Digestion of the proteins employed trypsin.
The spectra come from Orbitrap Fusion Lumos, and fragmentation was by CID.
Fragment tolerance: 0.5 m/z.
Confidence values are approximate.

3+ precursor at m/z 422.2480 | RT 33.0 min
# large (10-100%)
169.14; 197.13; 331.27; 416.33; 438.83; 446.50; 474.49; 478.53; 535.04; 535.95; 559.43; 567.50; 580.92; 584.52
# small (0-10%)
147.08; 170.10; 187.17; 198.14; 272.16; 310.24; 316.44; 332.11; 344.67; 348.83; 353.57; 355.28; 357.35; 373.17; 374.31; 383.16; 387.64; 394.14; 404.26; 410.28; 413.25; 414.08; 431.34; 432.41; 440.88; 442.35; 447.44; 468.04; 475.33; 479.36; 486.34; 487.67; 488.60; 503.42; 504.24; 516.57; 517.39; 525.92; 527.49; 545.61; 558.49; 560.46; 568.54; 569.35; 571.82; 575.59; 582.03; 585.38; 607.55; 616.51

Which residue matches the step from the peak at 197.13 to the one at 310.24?
Observed 113.11, residue mass 113.08, matched to leucine or isoleucine (L/I).

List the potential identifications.
PVIGTTHIDALK - 99%

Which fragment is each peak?
147.08 [y1], 169.14 [a2], 197.13 [b2], 310.24 [b3], 331.27 [y3], 416.33 [p-H2O^3], 446.50 [y4], 447.44 [y4 13C], 478.53 [y9^2], 535.04 [y10^2], 559.43 [y5], 560.46 [y5 13C], 584.52 [y11^2]

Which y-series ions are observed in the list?
y1, y3, y4, y5, y9, y10 and y11.

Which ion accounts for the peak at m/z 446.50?
m/z 446.50 corresponds to y4, i.e. the last 4 residues (DALK), charge 1+.

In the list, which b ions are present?
b2 and b3.